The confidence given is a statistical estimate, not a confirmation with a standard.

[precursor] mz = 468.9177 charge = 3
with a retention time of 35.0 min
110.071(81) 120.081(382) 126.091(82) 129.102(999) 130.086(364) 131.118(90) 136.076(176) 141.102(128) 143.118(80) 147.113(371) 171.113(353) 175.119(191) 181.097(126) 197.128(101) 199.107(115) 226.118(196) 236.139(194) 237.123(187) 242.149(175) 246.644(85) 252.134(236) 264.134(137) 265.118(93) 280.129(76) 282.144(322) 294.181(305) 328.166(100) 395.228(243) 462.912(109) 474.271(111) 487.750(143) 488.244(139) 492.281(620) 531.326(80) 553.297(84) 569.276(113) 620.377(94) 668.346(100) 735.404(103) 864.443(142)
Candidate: [Acetyl]-EKLQEDKPTFK [very high, 99%]
PTMs: acetylation on the N-terminus | Bonds covered: 8 of 10 | Observed mass: 1403.731 Da | Order taken from the database: E1-K2, L3-Q4
Peak identities: imm F 120.08; y1-18 129.10; y1-17 130.09; y1 147.11; internal-PT-28 171.11; internal-PT-18 181.10; internal-PT 199.11; internal-LQ 242.15; y4^2 246.64; b2-18 282.14; y2 294.18; y3 395.23; precursor-18^3 462.91; y4-18 474.27; y8-18^2 487.75; y8-17^2 488.24; y4 492.28; y9^2 553.30; y5 620.38; y6 735.40; y7 864.44

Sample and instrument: Source organism: Homo sapiens. Conditions of this sample: clinical group: histologically normal; time: adult; material: urinary bladder; extract: SDS-PAGE gel protein fractionation; method: gel fractionation, LTQ Orbitrap Elite; fraction: 15. The enzyme used for digestion was trypsin. Method used for fragmentation: HCD.